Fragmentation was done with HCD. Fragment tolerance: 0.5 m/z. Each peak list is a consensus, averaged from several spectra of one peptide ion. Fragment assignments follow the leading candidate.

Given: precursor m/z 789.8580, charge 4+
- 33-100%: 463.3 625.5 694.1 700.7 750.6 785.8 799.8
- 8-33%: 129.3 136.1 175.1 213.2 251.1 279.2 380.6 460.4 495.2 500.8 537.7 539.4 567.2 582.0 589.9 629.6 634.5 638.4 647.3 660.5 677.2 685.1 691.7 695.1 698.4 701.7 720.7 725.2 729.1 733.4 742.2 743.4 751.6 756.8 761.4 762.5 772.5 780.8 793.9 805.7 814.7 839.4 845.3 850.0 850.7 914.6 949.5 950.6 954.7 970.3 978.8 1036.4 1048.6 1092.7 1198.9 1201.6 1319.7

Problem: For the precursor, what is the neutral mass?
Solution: 3155.403 Da, where the mass equals 4 times (m/z − 1.00728).

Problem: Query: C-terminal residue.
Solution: R, arginine.

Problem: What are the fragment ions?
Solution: 175.1 y1 +R, 460.4 y4 +PTS, 539.4 y10^2, 589.9 y11^2 +T, 625.5 y12^2 +A, 750.6 y14^2 +IH, 500.8 y14^3, 814.7 y15^2 +Q, 850.0 y16^2 +A, 567.2 y16^3, 914.6 y17^2 +E, 978.8 y18^2 +Q, 1036.4 y19^2 +D, 1092.7 y20^2 +I, 845.3 y23^3 +HPD, 279.2 b2 +DY, 495.2 b4 +DT, 761.4 b6 +EH, 1201.6 b10, 954.7 b16^2, 660.5 b17^3 +A, 251.1 a2, 694.1 b18^3 or y13^2, 743.4 y7-NH3 or b6-H2O, 799.8 b21^3 or y22^3, 1198.9 y22^2 or b21^2, 785.8 precursor-H2O^4, 136.1 imm. Y, 762.5 b6 13C

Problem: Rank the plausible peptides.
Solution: DYDTEHPDIDQEAQIHATSTESGRPTSR
How sure: very strong
Close rivals: -

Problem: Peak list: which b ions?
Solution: b2, b4, b6, b10, b16 and b17.

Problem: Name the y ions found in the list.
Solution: y1, y4, y10, y11, y12, y14, y15, y16, y17, y18, y19, y20 and y23.